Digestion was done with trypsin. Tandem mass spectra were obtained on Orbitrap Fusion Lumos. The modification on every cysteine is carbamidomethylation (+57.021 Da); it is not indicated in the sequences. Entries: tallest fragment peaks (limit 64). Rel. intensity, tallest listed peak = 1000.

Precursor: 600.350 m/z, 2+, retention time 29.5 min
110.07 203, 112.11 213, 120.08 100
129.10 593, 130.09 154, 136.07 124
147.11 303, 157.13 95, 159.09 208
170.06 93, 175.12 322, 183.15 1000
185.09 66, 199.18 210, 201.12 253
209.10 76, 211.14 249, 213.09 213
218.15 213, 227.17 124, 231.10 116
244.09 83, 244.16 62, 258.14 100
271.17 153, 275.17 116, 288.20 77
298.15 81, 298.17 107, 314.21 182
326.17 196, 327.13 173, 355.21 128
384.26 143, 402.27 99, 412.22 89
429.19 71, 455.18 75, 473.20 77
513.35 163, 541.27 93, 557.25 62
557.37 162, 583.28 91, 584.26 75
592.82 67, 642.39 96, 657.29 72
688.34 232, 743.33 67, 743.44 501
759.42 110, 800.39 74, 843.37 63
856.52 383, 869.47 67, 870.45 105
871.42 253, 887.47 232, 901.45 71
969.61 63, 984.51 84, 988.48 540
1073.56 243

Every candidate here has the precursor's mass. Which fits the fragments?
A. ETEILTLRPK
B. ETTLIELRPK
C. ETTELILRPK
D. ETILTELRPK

Answer: D (ETILTELRPK).

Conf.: 99%
Explained peaks:
  129.10 y1-H2O
  130.09 y1-NH3
  147.11 y1
  213.09 b2-H2O
  231.10 b2
  244.16 y2
  326.17 b3-H2O
  513.35 y4
  642.39 y5
  743.44 y6
  856.52 y7
  969.61 y8
Looks chimeric with: KWQDIEALAK, charge 2, m/z 601.33; its peaks: y2 218.15, y4 402.27, y7 759.42, b6 800.39, b7 871.42, y8 887.47, b8 984.51, y9 1073.56